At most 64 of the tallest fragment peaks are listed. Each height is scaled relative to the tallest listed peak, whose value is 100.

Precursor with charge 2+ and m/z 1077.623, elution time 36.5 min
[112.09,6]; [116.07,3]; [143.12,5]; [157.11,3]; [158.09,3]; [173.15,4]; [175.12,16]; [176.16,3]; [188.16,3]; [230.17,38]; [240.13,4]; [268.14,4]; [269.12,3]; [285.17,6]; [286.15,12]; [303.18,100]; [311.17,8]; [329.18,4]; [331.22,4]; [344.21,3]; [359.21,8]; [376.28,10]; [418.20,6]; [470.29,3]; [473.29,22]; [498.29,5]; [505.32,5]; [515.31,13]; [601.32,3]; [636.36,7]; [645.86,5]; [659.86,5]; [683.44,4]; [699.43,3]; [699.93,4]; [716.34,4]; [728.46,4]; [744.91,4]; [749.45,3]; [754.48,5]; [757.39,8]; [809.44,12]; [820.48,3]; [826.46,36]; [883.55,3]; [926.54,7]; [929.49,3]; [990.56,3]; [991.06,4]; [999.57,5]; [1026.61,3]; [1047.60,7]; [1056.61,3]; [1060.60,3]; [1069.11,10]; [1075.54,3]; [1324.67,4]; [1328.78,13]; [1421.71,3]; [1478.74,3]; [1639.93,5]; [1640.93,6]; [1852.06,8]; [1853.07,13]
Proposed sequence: [TMT6plex]-ERPVDITK[TMT6plex]PLEDQR
Confidence: very high, 99%
Modified residues: a TMT 6/10/11-plex tag on the N-terminus and a TMT 6/10/11-plex tag on K8; Molecular formula: C88[13C]8H162N24[15N]2O29; Calculated monoisotopic mass: 2153.2210 Da; Cleavages seen: 7 of 13; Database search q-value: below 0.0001; Source protein: Obscurin (Obscn, A2AAJ9); Protein positions: 3256-3269; Taxon: Mus musculus; Neutral mass: 2153.231 Da
Annotation:
| m/z | ion |
|---|---|
| 112.09 | imm. R-17 |
| 157.11 | y1-18 |
| 158.09 | y1-17 |
| 175.12 | y1 |
| 230.17 | cleaved tag |
| 285.17 | y2-18 |
| 286.15 | y2-17 |
| 303.18 | y2 |
| 331.22 | a1 |
| 359.21 | b1 |
| 418.20 | y3 |
| 498.29 | b2-17 |
| 515.31 | b2 |
| 699.43 | b8^2 |
| 699.93 | b8^2 13C |
| 757.39 | y6 |
| 809.44 | b5-17 |
| 826.46 | b5 |
| 883.55 | internal-PVDITK[TMT6plex] |
| 926.54 | b12^2 |
| 990.56 | b13^2 |
| 991.06 | b13^2 13C |
| 1069.11 | precursor-17^2 |
| 1328.78 | y9 |
| 1639.93 | y12 |
| 1640.93 | y12 13C |
| 1852.06 | b12 |
| 1853.07 | b12 13C |

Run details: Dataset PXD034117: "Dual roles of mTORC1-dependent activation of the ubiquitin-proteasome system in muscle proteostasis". Derived from Mus musculus. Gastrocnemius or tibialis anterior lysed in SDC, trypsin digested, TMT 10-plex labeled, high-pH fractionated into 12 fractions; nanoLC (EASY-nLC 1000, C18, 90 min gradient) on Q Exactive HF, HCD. Experimental condition: material: skeletal muscle. Digestion of the proteins employed trypsin. For these measurements the instrument was Q Exactive HF.